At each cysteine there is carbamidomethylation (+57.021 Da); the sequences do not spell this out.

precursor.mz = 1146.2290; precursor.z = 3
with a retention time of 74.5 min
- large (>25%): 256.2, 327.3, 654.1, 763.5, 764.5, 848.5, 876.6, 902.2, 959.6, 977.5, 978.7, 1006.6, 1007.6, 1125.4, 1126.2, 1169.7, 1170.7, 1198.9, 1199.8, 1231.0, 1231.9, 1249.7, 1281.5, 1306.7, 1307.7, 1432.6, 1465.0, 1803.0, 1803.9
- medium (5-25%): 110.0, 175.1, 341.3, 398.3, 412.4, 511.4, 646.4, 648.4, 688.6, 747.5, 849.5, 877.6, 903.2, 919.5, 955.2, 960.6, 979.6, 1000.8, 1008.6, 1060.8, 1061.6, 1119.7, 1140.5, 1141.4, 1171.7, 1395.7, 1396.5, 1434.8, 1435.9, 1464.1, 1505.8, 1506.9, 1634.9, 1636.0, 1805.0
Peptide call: GVVALAHDITPGWGM[Oxidation]LPAEAQHYSATTSQQQR, confident
Mods: oxidation on M15; Calculated mass: 3435.6630 Da; Matched intensity: 64%; Organism: Toxoplasma gondii; Precursor neutral mass: 3435.665 Da
Assignments: b3+ 256.2, b4+ 327.3, a5+ 412.4, b6+ 511.4, y5+ 646.4, b7+ 648.4, y11++ 654.1, y6+ 747.5, b8+ 763.5, b8+ isotope 764.5, y7+ 848.5, y7+ isotope 849.5, b9+ 876.6, b9+ isotope 877.6, b18++ or y16++ 902.2, y8+ 919.5, b10+ 977.5, b10+ isotope 978.7, y9+ 1006.6, y9+ isotope 1007.6, y19++ 1060.8, precursor-H2O+++ 1140.5, y10+ 1169.7, y10+ isotope 1170.7, y22++ 1231.0, y23++ 1281.5, y11+ 1306.7, y11+ isotope 1307.7, b27++ 1396.5, y12+ 1434.8, y12+ isotope 1435.9, y26++ 1464.1, y13+ 1505.8, y13+ isotope 1506.9, b16+ or y14+ 1634.9, b18+ 1803.0, b18+ isotope 1803.9

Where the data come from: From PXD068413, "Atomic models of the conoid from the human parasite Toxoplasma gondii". The sample is from Toxoplasma gondii. Isolated conoid preparation run on 12% Bis-Tris SDS-PAGE, lanes cut into three sections and pooled, in-gel trypsin digestion; 2 h gradient on C18 CSH nanocolumn, Orbitrap Eclipse OT-IT-HCD. Cleaved with trypsin. The instrument in this experiment was Orbitrap Eclipse. Fragments were measured at unit resolution, so match them within 0.5 m/z.